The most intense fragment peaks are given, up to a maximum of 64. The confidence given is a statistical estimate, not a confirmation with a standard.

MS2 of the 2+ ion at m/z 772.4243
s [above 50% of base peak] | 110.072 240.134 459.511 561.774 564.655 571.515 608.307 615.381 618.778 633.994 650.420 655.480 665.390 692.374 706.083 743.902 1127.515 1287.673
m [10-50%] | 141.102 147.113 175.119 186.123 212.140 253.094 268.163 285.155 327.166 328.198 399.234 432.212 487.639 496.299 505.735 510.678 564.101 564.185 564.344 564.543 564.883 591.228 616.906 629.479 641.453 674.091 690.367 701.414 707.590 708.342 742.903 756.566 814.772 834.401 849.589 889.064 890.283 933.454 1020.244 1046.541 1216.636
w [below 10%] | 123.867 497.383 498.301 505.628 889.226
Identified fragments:
| m/z | ion |
|---|---|
| 147.113 | y1 +K |
| 834.401 | y7 |
| 933.454 | y8 +V |
| 1046.541 | y9 +I |
| 1216.636 | y11 +AV |
| 1287.673 | y12 +A |
| 328.198 | b3 +AK(+57.02)A |
| 399.234 | b4 +A |
| 498.301 | b5 +V |
| 240.134 | b2-NH3 |
| 690.367 | b13-H2O 2+ |
| 110.072 | imm(H) |
Assignment: AK(+57.02)AAVIVANHYAMK
Conf.: 0.65
Other contenders: (+57.02)-AKAAVIVANHYAMK (0.05)
The peaks do not settle the modification site.

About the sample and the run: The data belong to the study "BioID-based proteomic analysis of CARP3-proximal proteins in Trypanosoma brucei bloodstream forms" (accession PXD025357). The sample originates from Trypanosoma brucei. Sample conditions: material: cells; time: bloodstream form. The digest was prepared with trypsin. Note that the instrument was Q Exactive. Multiply charged fragments may be listed at their singly charged m/z, since the data were charge-deconvoluted.